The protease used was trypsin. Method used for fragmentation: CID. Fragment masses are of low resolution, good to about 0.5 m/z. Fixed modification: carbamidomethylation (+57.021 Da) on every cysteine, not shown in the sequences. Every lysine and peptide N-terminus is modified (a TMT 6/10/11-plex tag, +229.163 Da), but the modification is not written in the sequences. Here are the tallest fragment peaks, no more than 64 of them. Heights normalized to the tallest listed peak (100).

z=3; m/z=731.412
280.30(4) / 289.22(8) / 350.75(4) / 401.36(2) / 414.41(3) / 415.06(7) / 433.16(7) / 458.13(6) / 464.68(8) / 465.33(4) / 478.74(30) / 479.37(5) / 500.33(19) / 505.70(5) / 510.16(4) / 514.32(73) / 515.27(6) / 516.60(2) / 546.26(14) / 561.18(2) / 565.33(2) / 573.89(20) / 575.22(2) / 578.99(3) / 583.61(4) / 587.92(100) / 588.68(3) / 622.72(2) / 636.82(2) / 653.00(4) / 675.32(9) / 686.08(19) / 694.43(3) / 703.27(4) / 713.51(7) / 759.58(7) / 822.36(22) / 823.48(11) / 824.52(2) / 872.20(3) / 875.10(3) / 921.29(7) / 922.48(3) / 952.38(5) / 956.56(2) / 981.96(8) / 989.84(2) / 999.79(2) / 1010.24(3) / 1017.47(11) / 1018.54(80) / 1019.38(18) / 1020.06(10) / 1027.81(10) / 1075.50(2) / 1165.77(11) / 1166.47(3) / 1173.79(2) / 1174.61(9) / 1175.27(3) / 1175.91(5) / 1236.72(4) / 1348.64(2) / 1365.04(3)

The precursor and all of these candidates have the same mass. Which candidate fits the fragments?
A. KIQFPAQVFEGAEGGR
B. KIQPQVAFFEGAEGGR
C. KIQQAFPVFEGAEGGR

Answer C: KIQQAFPVFEGAEGGR.

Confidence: firm
Fragment annotation: {"289.22": "y3", "546.26": "y6", "675.32": "y7", "822.36": "y8", "1018.54": "y10", "1165.77": "y11", "583.61": "y11++", "1236.72": "y12", "350.75": "b2++", "415.06": "b3++", "956.56": "b4", "478.74": "b4++", "1027.81": "b5", "514.32": "b5++", "1174.61": "b6", "587.92": "b6++", "686.08": "b8++", "759.58": "b9++", "823.48": "y8 isotope", "1019.38": "y10 isotope"}